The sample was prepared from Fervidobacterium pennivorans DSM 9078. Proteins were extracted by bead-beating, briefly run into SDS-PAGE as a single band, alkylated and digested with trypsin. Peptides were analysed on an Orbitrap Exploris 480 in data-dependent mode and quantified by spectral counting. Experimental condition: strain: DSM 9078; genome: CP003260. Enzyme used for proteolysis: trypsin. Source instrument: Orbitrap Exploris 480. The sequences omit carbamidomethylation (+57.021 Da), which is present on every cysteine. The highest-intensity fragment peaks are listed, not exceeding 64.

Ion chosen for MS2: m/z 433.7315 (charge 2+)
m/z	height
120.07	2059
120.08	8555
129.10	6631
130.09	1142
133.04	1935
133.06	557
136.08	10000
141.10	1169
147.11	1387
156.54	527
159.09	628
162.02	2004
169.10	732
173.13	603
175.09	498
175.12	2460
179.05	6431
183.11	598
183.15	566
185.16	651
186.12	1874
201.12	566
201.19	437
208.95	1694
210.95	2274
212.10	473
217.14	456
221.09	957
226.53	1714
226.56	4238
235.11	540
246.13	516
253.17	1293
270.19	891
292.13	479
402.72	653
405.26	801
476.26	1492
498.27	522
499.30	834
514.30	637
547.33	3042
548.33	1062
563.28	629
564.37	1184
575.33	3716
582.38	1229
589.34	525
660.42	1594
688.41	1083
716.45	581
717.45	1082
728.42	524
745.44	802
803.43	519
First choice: GRVYVIC (0.80); other (0.20)
Peak annotations: 136.08 -> imm Y; 179.05 -> y1; 575.33 -> b5; 547.33 -> a5; 133.04 -> imm C(cam); 660.42 -> a6; 476.26 -> b4; 688.41 -> b6; 292.13 -> y2